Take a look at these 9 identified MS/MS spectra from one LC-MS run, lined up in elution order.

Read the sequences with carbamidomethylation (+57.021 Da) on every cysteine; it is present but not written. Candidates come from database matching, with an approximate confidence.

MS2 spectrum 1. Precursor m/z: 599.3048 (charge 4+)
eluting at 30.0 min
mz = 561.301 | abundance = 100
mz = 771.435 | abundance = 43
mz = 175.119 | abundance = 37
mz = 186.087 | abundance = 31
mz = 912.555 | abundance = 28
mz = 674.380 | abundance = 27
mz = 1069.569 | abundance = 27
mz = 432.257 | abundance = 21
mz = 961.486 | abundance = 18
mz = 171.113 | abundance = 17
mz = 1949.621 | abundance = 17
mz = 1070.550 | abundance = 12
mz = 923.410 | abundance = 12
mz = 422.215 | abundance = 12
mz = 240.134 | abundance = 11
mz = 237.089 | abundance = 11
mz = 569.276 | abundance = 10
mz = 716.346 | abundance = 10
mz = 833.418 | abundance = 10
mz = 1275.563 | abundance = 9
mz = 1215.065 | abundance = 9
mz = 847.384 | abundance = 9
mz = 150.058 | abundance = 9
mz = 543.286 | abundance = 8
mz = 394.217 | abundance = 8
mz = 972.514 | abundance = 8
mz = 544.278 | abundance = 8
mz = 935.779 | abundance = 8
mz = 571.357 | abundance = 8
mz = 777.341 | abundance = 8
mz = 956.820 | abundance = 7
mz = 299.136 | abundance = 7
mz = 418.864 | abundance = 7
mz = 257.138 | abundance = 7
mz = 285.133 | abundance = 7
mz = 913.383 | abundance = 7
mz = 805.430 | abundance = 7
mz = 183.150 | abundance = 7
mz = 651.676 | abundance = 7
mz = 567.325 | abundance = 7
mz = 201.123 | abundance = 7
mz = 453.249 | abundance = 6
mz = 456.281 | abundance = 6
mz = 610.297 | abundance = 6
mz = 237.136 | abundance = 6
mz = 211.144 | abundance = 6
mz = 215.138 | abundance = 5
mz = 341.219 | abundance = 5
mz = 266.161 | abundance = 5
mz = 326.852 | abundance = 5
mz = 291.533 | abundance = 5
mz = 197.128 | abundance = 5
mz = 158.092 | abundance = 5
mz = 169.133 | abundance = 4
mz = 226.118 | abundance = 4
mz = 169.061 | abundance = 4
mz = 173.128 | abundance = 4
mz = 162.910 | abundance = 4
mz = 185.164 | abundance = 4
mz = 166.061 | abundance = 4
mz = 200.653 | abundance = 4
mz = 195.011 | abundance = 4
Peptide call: GGAVHFFTQDHKPSNPLEKER 0.99
PTMs: none | Calculated mass: 2393.1876 Da | Explained intensity: 58% | Bonds covered: 11 of 20
Assigned peaks: 561.301 y4, 771.435 y6, 175.119 y1, 186.087 b3, 674.380 y5, 1069.569 y9, 432.257 y3, 171.113 int AV, 422.215 b5, 569.276 b6, 716.346 b7, 543.286 y4-H2O, 394.217 a5, 972.514 y8, 544.278 y4-NH3, 299.136 int PSN, 257.138 int HF-CO, 285.133 int HF, 183.150 int PL-CO, 237.136 int VH, 211.144 int PL, 266.161 int HK, 158.092 a3

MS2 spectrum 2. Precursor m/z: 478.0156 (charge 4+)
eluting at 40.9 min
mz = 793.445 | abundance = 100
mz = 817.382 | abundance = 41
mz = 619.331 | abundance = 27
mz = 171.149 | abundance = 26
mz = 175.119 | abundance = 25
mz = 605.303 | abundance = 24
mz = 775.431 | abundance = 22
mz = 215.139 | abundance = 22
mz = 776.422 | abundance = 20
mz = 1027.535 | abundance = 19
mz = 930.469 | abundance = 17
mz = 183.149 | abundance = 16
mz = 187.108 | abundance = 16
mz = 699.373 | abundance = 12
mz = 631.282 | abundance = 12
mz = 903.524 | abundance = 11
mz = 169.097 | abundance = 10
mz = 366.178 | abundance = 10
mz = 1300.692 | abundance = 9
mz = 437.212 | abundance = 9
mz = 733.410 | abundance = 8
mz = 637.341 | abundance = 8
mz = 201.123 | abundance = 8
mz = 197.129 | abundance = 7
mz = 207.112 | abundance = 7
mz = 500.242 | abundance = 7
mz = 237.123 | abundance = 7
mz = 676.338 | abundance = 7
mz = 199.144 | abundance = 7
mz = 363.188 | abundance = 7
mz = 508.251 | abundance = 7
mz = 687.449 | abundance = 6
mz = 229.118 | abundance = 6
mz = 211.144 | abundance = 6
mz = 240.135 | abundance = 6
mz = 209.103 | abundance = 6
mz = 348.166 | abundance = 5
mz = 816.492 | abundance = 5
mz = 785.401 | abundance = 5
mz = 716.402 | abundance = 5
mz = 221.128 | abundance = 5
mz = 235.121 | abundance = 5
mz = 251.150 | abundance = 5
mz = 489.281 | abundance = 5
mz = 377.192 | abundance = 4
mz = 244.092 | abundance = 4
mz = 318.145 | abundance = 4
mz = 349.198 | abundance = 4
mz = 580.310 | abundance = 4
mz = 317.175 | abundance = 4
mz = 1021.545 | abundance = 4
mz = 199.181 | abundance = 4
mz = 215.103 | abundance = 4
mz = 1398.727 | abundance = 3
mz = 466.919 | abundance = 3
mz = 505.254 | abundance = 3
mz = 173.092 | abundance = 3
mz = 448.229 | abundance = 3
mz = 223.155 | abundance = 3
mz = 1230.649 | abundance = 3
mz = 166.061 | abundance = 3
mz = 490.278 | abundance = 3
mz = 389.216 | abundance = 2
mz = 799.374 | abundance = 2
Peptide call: VVEIAPAAHLDPHLRDR 0.90
PTMs: none | Calculated mass: 1908.0330 Da | Explained intensity: 46% | Bonds covered: 6 of 16
Assigned peaks: 793.445 y6, 619.331 int PHLRD, 171.149 a2, 175.119 y1, 605.303 int PAAHLD, 775.431 y6-H2O, 776.422 y6-NH3, 699.373 y12++, 366.178 int HLD, 1300.692 y11, 437.212 int AHLD, 199.144 b2, 240.135 int APA, 377.192 int PAAH, 1021.545 y8, 490.278 int PAAHL

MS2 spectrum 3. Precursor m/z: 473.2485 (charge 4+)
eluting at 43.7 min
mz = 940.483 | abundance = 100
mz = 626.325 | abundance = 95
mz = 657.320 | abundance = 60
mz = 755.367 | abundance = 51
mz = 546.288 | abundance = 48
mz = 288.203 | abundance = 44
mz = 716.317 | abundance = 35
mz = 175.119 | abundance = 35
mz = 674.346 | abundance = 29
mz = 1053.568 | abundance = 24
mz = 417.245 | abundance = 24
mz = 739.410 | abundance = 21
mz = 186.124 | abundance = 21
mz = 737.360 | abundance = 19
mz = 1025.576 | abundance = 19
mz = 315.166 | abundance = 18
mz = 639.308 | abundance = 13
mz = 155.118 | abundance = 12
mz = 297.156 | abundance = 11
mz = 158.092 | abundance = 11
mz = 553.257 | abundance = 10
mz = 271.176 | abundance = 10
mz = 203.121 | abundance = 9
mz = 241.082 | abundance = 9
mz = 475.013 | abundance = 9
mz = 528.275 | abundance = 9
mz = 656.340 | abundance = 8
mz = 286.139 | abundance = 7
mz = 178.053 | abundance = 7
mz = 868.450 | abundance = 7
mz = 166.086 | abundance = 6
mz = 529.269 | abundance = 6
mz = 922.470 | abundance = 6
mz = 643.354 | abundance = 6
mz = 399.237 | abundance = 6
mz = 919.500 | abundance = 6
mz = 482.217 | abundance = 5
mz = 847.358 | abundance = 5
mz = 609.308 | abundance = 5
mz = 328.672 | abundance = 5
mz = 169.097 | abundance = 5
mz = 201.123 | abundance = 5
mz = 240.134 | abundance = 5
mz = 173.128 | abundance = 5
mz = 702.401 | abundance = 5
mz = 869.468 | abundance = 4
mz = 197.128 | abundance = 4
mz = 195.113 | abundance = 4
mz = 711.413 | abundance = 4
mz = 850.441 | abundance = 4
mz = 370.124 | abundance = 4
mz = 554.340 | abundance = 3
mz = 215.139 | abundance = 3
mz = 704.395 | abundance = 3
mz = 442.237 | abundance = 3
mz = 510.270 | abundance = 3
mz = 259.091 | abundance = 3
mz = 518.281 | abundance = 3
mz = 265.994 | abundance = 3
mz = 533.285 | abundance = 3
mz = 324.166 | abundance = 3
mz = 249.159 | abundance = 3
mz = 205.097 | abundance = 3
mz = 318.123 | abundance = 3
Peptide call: GKEPSRLGDIYQEELR 0.99
PTMs: none | Calculated mass: 1888.9643 Da | Explained intensity: 68% | Bonds covered: 9 of 15
Assigned peaks: 940.483 b9, 626.325 int PSRLGD, 657.320 y5-NH3, 546.288 y4, 288.203 y2, 175.119 y1, 674.346 y5, 1053.568 b10, 417.245 y3, 186.124 b2, 1025.576 a10, 315.166 b3, 297.156 b3-H2O, 158.092 y1-NH3, 553.257 y9-NH3++, 271.176 y2-NH3, 241.082 int EE-H2O, 528.275 y4-H2O, 656.340 y5-H2O, 286.139 int LGD, 922.470 b9-H2O, 399.237 y3-H2O, 609.308 y10-H2O++, 328.672 y5-H2O++, 169.097 b2-NH3, 442.237 int RLGD, 259.091 int EE, 518.281 b10-H2O++

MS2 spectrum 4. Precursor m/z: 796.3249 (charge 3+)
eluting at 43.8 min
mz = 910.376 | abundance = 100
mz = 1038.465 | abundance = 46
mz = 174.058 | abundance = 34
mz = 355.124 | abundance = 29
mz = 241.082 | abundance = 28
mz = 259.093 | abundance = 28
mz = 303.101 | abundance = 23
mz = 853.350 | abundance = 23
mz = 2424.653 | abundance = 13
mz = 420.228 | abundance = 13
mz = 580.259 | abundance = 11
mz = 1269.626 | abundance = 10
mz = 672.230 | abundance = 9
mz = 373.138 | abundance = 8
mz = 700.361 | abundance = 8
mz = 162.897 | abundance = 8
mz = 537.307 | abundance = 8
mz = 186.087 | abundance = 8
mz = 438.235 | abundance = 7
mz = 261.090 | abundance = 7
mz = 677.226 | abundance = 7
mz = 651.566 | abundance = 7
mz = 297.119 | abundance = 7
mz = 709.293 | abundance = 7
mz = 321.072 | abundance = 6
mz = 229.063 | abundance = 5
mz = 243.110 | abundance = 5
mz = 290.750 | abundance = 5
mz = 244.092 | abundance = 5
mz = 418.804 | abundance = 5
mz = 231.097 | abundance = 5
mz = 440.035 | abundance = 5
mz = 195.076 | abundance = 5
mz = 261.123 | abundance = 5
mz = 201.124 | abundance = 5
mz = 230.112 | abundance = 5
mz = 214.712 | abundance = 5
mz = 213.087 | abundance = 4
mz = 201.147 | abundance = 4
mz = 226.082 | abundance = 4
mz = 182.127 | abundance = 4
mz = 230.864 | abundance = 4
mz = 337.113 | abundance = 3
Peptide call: (ac)-MEENMEEGQTQKGGSECCLK 0.90
PTMs: acetylation on the N-terminus | Calculated mass: 2385.9545 Da | Explained intensity: 73% | Bonds covered: 9 of 19
Assigned peaks: 910.376 y8, 1038.465 y9, 174.058 b1, 355.124 int EEN-H2O, 241.082 int EE-H2O, 259.093 int EE, 303.101 b2, 853.350 y7, 420.228 y3, 580.259 y4, 373.138 int EEN, 186.087 int GQ, 261.090 int ME, 677.226 b5, 709.293 y5, 244.092 int EN, 231.097 int EE-CO, 230.112 int QT, 226.082 int EN-H2O

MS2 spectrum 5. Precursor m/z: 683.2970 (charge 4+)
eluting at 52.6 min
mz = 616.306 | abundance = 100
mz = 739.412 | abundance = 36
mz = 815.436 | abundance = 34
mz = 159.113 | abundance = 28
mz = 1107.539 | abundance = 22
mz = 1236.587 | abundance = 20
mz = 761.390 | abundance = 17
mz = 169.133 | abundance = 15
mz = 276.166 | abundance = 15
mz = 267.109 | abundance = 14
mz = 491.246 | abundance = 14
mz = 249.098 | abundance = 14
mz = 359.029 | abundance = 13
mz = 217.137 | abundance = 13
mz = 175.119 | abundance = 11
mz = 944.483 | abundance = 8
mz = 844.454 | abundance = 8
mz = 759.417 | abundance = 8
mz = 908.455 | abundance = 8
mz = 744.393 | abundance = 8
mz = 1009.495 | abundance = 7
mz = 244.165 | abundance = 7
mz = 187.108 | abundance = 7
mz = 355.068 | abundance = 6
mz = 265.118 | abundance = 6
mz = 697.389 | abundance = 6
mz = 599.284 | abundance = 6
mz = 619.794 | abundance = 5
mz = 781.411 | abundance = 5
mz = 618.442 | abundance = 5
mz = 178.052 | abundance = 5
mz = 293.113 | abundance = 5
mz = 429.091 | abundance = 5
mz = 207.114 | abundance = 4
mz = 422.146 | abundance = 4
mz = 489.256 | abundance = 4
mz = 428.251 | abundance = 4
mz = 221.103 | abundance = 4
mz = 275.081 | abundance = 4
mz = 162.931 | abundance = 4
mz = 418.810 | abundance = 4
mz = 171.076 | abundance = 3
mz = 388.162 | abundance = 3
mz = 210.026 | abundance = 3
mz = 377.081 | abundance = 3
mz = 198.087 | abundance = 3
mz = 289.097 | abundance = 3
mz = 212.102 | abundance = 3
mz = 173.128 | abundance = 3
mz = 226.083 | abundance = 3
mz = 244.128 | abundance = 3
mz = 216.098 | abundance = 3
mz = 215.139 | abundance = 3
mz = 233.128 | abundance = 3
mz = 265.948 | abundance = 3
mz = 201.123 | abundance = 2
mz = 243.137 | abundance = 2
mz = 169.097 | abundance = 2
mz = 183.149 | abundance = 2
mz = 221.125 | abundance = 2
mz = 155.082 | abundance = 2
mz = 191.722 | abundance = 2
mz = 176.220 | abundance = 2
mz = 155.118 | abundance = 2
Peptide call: EHCQFGNSFNCIEYEAKPNETR 0.90
PTMs: only the fixed ones | Calculated mass: 2729.1598 Da | Explained intensity: 48% | Bonds covered: 9 of 21
Assigned peaks: 616.306 y5, 815.436 y7, 1107.539 y9, 1236.587 y10, 276.166 y2, 267.109 b2, 249.098 b2-H2O, 175.119 y1, 944.483 y8, 744.393 y6, 265.118 int EY-CO, 599.284 y5-NH3, 293.113 int EY, 422.146 int FNC, 275.081 int NC, 388.162 int NCI, 289.097 int CQ, 212.102 int PN

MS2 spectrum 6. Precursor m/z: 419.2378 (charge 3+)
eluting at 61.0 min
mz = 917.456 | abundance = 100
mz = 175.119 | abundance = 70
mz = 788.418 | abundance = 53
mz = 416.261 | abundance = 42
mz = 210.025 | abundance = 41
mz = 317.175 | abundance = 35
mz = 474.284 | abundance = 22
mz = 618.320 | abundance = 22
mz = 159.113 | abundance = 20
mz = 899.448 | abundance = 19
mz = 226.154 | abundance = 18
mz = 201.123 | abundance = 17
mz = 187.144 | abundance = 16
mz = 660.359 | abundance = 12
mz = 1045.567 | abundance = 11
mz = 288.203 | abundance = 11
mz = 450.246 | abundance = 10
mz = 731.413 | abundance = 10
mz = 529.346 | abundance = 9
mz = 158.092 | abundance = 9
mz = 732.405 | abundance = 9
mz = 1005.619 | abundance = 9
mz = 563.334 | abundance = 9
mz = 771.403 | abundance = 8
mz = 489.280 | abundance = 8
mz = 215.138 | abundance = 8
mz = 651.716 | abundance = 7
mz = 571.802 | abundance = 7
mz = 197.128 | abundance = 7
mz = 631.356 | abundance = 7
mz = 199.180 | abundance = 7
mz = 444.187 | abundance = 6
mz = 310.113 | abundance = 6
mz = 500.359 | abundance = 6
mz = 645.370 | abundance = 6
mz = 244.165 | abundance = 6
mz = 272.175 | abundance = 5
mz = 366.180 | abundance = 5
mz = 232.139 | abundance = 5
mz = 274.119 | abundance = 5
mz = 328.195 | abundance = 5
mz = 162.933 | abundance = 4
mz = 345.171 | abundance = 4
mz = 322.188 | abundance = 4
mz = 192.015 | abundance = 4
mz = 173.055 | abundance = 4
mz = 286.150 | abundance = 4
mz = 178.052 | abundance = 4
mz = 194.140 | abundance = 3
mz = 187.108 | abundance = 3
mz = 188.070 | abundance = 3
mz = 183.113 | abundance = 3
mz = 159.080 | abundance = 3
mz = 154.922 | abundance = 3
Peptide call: IPKEQWWLR 0.99
PTMs: none | Calculated mass: 1254.6873 Da | Explained intensity: 47% | Bonds covered: 8 of 8
Assigned peaks: 917.456 y6, 175.119 y1, 788.418 y5, 474.284 y3, 899.448 y6-H2O, 226.154 int PK, 660.359 y4, 1045.567 y7, 288.203 y2, 158.092 y1-NH3, 771.403 y5-NH3, 571.802 y8++, 444.187 int EQW

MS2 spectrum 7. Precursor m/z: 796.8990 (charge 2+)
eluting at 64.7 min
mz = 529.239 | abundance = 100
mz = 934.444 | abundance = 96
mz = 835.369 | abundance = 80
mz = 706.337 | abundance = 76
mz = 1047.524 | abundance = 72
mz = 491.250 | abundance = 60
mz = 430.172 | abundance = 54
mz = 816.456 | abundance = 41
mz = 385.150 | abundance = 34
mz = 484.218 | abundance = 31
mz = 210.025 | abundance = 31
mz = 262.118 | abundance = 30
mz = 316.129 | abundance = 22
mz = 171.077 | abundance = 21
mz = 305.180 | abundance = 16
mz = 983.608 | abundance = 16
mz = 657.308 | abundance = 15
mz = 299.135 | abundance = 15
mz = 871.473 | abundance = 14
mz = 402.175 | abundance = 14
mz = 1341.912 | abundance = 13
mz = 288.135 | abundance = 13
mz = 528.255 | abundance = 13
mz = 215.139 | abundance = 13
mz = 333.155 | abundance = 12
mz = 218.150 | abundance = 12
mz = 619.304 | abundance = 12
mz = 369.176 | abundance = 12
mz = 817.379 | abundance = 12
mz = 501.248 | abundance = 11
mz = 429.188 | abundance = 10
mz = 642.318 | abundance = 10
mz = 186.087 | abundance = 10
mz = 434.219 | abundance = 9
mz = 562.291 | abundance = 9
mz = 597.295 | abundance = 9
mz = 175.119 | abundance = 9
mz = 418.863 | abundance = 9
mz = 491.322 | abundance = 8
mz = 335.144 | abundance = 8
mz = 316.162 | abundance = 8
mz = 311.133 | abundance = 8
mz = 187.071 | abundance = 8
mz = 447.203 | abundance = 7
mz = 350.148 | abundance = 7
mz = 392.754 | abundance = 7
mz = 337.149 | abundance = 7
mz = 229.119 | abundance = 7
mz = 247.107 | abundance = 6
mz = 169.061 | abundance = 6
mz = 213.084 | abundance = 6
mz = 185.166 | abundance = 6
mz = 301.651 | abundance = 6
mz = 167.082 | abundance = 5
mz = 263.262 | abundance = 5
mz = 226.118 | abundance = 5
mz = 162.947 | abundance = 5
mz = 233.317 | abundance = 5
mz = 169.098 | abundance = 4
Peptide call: QGFNVVVETGAGEASK 0.99
PTMs: none | Calculated mass: 1591.7842 Da | Explained intensity: 35% | Bonds covered: 9 of 15
Assigned peaks: 529.239 b5-NH3, 1047.524 y11, 491.250 y5, 430.172 b4-NH3, 316.129 b3-NH3, 305.180 y3, 528.255 b5-H2O, 333.155 b3, 619.304 y7, 429.188 b4-H2O, 186.087 b2, 434.219 y4, 562.291 y6, 447.203 b4, 169.061 b2-NH3

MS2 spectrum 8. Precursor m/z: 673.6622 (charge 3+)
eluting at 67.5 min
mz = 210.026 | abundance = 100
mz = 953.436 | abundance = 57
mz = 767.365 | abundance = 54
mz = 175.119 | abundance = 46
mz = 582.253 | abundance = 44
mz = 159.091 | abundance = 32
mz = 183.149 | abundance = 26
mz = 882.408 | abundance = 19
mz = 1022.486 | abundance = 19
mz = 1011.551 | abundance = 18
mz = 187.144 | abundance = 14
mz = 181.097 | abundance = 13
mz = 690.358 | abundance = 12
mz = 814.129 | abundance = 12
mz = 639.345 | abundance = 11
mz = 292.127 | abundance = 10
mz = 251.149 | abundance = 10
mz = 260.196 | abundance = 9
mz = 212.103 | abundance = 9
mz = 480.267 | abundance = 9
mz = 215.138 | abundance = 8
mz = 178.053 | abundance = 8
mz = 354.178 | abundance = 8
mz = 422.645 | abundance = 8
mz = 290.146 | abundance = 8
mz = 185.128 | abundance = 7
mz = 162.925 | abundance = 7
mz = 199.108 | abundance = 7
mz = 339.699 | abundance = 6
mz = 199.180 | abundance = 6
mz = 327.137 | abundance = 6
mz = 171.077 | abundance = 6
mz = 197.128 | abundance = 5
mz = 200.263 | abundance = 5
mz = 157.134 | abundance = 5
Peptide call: ALWHITCAIADGKYEDR 0.90
PTMs: only the fixed ones | Calculated mass: 2017.9680 Da | Explained intensity: 49% | Bonds covered: 7 of 16
Assigned peaks: 953.436 y8, 767.365 y6, 175.119 y1, 582.253 y4, 159.091 imm(W), 882.408 y7, 187.144 int IT-CO, 251.149 int HI, 215.138 int IT, 290.146 y2, 185.128 b2, 197.128 int IT-H2O, 157.134 a2

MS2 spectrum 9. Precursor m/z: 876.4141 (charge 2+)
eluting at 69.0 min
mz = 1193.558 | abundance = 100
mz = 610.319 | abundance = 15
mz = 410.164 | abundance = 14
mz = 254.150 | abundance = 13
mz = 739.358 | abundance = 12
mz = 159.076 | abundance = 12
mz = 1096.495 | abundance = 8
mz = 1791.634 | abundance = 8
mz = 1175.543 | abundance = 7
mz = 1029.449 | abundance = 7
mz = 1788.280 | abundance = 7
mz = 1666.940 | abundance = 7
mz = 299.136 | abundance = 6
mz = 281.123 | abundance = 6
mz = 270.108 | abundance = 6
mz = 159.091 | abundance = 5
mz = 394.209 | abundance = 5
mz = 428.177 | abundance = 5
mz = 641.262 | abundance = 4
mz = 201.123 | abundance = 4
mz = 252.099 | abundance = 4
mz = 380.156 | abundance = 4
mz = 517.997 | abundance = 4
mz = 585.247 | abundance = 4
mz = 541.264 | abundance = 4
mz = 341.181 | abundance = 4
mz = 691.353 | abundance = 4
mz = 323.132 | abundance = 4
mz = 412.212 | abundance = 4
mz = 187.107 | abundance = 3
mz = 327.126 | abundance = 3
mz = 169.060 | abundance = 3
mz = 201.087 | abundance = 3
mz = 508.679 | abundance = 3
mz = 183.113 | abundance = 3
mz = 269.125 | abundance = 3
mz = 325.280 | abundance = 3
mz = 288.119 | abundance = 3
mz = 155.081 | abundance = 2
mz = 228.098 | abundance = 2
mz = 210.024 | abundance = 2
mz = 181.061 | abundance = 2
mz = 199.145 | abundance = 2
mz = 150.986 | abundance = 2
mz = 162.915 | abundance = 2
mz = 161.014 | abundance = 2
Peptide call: GTISAEPGGGWEGSATFK 0.90
PTMs: none | Calculated mass: 1750.8162 Da | Explained intensity: 62% | Bonds covered: 5 of 17
Assigned peaks: 1193.558 y12, 610.319 y6, 254.150 b3-H2O, 739.358 y7, 159.076 b2, 1096.495 y11, 1175.543 y12-H2O, 270.108 int SAE-H2O, 159.091 imm(W), 201.123 int IS, 541.264 b6-H2O, 341.181 b4-H2O, 201.087 int AE, 183.113 int IS-H2O, 269.125 int PGGG, 288.119 int SAE, 155.081 int PG

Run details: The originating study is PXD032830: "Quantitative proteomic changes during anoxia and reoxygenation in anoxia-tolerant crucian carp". Sample details: organism: Carassius carassius. Enzymatic digestion was performed using trypsin. The instrument used was Q Exactive.